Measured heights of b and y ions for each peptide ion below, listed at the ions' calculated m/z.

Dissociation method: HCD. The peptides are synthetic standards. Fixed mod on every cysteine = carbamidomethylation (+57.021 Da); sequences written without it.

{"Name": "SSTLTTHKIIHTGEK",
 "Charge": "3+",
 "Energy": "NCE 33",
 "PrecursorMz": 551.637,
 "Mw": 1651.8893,
 "mz": [147.113, 175.071, 276.119, 276.155, 286.145, 333.177, 434.225, 463.277, 531.806, 571.283, 582.330, 632.854, 684.367, 689.396, 728.357, 739.920, 753.899, 783.436, 797.452, 925.547, 1062.605],
 "intensity": [304, 563, 75, 58, 24, 152, 370, 88, 425, 357, 295, 906, 318, 746, 67, 999, 60, 260, 337, 227, 98],
 "ann": ["y_1", "b_2", "b_3", "y_2", "y_5^2", "y_3", "y_4", "y_8^2", "y_9^2", "y_5", "y_10^2", "y_11^2", "y_6", "y_12^2", "b_7", "y_13^2", "b_14^2", "y_14^2", "y_7", "y_8", "y_9"]}

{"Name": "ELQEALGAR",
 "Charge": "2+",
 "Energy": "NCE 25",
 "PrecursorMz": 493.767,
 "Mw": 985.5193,
 "mz": [175.119, 208.634, 243.134, 244.153, 246.156, 303.178, 308.674, 371.193, 372.704, 416.262, 429.246, 487.299, 500.235, 571.272, 616.341, 684.356, 741.378, 744.400, 812.415, 857.484],
 "intensity": [76, 6, 168, 15, 70, 940, 4, 86, 307, 644, 60, 750, 36, 36, 999, 17, 3, 641, 3, 8],
 "ann": ["y_1", "y_4^2", "b_2", "y_5^2", "y_2", "y_3", "y_6^2", "b_3", "y_7^2", "y_4", "y_8^2", "y_5", "b_4", "b_5", "y_6", "b_6", "b_7", "y_7", "b_8", "y_8"]}

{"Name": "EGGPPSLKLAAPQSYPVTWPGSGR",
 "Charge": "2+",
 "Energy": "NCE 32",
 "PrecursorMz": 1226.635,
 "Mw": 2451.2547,
 "mz": [175.119, 232.140, 244.093, 341.146, 376.194, 438.198, 473.247, 525.230, 638.314, 659.326, 760.374, 766.409, 879.493, 907.981, 950.531, 956.495, 1021.568, 1105.092, 1119.558, 1133.603, 1206.590, 1431.702, 1496.774, 1502.739, 1573.776, 1686.860, 1814.955],
 "intensity": [42, 33, 31, 30, 36, 26, 679, 54, 223, 204, 135, 65, 217, 37, 237, 434, 311, 156, 76, 30, 88, 999, 40, 428, 381, 238, 104],
 "ann": ["y_1", "y_2", "b_3", "b_4", "y_4", "b_5", "y_5", "b_6", "b_7", "y_6", "y_7", "b_8", "b_9", "y_17^2", "b_10", "y_9", "b_11", "y_21^2", "y_10", "y_22^2", "y_11", "y_13", "b_15", "y_14", "y_15", "y_16", "y_17"]}

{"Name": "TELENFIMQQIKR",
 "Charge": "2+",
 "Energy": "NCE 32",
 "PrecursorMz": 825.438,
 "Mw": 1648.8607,
 "mz": [175.119, 231.098, 303.214, 344.182, 544.357, 587.267, 589.329, 653.850, 672.415, 710.392, 803.456, 916.540, 1063.608, 1177.651, 1306.694, 1419.778],
 "intensity": [702, 999, 239, 287, 238, 137, 186, 152, 301, 273, 778, 779, 452, 723, 494, 240],
 "ann": ["y_1", "b_2", "y_2", "b_3", "y_4", "b_5", "y_9^2", "y_10^2", "y_5", "y_11^2", "y_6", "y_7", "y_8", "y_9", "y_10", "y_11"]}

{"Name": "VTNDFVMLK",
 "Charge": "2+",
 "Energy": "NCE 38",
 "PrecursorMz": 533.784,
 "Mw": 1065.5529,
 "mz": [147.113, 201.123, 260.197, 391.237, 430.193, 490.306, 577.262, 637.374, 752.401, 866.444, 967.492],
 "intensity": [885, 465, 656, 999, 77, 456, 180, 380, 324, 437, 334],
 "ann": ["y_1", "b_2", "y_2", "y_3", "b_4", "y_4", "b_5", "y_5", "y_6", "y_7", "y_8"]}

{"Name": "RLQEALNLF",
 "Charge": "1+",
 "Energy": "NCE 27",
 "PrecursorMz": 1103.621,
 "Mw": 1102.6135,
 "mz": [270.192, 398.251, 527.294, 598.331, 825.458, 938.542],
 "intensity": [166, 173, 999, 187, 367, 929],
 "ann": ["b_2", "b_3", "b_4", "b_5", "b_7", "b_8"]}

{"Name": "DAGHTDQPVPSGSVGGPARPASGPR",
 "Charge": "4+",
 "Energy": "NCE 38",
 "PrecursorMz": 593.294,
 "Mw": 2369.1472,
 "mz": [175.119, 187.071, 244.093, 272.172, 329.193, 363.146, 381.152, 411.672, 416.225, 454.757, 461.207, 482.199, 483.267, 483.923, 511.778, 561.312, 584.315, 597.226, 604.828, 633.339, 676.855, 725.285, 725.381, 774.916, 780.358, 822.338, 908.506, 921.406, 1022.549],
 "intensity": [34, 23, 10, 12, 10, 64, 53, 56, 11, 9, 2, 48, 18, 27, 65, 32, 69, 74, 25, 94, 178, 232, 999, 6, 4, 8, 3, 14, 4],
 "ann": ["y_1", "b_2", "b_3", "y_2", "y_3", "b_7^2", "b_4", "b_8^2", "y_4", "y_9^2", "b_9^2", "b_5", "y_10^2", "y_16^3", "y_11^2", "y_12^2", "y_6", "b_6", "y_13^2", "y_14^2", "y_15^2", "b_7", "y_16^2", "y_17^2", "b_17^2", "b_8", "y_9", "b_9", "y_11"]}